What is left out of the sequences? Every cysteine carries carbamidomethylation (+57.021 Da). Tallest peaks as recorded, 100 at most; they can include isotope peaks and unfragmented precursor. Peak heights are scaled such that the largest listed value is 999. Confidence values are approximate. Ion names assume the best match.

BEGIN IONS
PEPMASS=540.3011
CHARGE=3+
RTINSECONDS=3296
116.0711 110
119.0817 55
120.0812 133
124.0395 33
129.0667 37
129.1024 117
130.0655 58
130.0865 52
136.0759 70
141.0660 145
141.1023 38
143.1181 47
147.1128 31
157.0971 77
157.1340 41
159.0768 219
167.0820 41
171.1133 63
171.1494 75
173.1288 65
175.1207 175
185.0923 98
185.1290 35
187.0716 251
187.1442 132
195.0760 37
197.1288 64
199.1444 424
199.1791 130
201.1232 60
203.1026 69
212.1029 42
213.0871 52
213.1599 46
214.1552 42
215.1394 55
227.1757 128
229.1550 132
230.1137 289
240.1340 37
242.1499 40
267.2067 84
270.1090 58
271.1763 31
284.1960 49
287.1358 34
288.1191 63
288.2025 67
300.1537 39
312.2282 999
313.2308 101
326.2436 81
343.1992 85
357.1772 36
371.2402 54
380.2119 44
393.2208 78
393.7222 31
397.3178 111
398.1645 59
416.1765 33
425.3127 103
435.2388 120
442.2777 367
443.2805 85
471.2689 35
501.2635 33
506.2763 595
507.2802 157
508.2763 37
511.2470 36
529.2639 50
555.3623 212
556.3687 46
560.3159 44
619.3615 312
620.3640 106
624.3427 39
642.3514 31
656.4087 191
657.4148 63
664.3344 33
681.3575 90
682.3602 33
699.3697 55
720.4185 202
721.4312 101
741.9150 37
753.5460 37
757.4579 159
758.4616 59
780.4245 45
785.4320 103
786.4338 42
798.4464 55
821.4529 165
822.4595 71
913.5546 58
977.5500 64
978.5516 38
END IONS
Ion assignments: [(175.1207, "y1"), (288.2025, "y2"), (435.2388, "y3"), (506.2763, "y4"), (619.3615, "y5"), (720.4185, "y6"), (821.4529, "y7"), (977.5500, "y9"), (187.0716, "b2"), (288.1191, "b3"), (416.1765, "b4"), (529.2639, "b5"), (642.3514, "b6"), (699.3697, "b7"), (798.4464, "b8"), (271.1763, "y2-17"), (371.2402, "y3-64"), (442.2777, "y4-64"), (555.3623, "y5-64"), (656.4087, "y6-64"), (757.4579, "y7-64"), (913.5546, "y9-64"), (270.1090, "b3-18"), (398.1645, "b4-18"), (511.2470, "b5-18"), (624.3427, "b6-18"), (681.3575, "b7-18"), (780.4245, "b8-18"), (159.0768, "a2"), (284.1960, "int ILG"), (343.1992, "int TQI"), (443.2805, "y4-64 isotope"), (507.2802, "y4 isotope"), (556.3687, "y5-64 isotope"), (620.3640, "y5 isotope"), (657.4148, "y6-64 isotope"), (682.3602, "b7-18 isotope"), (758.4616, "y7-64 isotope"), (822.4595, "y7 isotope"), (978.5516, "y9 isotope")]
Putative peptide: GETQILGVTTLAM(ox)LR
Confidence: firm
Molecular formula: C69H123N19O23S | Mass error: +3.4 ppm | Matched intensity: 46% | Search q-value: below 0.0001 | Protein: Polyribonucleotide nucleotidyltransferase (pnp, Q0RDT1)

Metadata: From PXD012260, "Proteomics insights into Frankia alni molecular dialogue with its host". Organism(s): Frankia alni ACN14a. Conditions of this sample: strain: ACN14a. Enzyme: trypsin. Mass spectrometer used: Q Exactive.